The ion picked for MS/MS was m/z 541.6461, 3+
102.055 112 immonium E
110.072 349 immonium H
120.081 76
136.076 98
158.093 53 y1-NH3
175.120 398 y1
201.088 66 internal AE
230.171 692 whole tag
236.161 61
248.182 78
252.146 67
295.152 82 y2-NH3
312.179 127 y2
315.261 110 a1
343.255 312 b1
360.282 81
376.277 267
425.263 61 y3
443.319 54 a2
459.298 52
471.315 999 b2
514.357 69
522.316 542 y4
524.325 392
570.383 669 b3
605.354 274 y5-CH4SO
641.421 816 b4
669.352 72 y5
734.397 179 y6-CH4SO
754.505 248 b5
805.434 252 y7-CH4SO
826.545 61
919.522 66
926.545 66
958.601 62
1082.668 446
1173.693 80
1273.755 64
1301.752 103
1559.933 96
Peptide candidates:
#1 [TMT6plex]-LQVALAEM[Oxidation]PLHR - 0.99
Modifications: a TMT 6/10/11-plex tag on the N-terminus and oxidation on M8; Formula: C69[13C]4H124N19[15N]O19S; Calculated mass: 1621.9177 Da; Precursor error: -0.7 ppm; Matched intensity: 74%; Order taken from the database: A6-E7

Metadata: The sample under study is from Homo sapiens. Experimental condition: strain: iPSC line with NKX2-1 GFP and SFTPC tdTomato reporters; material: iPSC-derived alveolar epithelial type 2 cells; genotype: doxycycline-inducible KRAS G12D in AAVS1; extract: whole proteome; tmt mix: doxycycline vs vehicle. Proteins were digested with trypsin. Acquisition was done on Q Exactive HF-X. Multiply charged fragments may be listed at their singly charged m/z, since the data were charge-deconvoluted.